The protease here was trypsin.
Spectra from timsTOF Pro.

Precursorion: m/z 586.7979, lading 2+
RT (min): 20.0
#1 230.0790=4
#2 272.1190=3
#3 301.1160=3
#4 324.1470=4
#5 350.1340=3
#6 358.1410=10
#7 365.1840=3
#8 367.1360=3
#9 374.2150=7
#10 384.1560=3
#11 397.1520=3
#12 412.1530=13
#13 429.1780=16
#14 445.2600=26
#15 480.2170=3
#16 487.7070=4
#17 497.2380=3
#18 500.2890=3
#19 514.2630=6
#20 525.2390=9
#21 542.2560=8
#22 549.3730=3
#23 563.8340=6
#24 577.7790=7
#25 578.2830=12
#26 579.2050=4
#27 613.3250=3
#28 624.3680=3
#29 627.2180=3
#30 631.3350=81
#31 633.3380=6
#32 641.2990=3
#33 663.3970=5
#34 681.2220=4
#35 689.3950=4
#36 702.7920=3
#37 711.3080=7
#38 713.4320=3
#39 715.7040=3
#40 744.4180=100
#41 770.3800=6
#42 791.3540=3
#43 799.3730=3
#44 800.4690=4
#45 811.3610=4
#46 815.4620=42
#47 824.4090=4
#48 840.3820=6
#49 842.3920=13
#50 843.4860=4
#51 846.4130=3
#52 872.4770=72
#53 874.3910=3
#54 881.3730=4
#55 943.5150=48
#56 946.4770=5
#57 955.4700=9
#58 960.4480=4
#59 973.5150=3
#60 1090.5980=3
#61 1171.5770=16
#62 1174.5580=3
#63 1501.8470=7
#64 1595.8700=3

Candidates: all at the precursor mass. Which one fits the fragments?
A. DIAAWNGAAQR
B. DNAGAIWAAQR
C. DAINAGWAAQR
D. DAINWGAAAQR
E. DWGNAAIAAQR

DNAGAIWAAQR, listed as B. Matched ions (b and y): 3 for A, 13 for B, 5 for C, 3 for D and 3 for E.

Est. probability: 0.99
Identified fragments: y3 (374.22), y4 (445.26), y5 (631.34), y6 (744.42), y7 (815.46), y8 (872.48), y9 (943.52), b2 (230.08), b3 (301.12), b4 (358.14), b5 (429.18), b6 (542.26), b8 (799.37), b5-NH3 (412.15), b6-NH3 (525.24), b7-NH3 (711.31), a6 (514.26), prec-H2O(2+) (577.78), prec-NH3(2+) (578.28)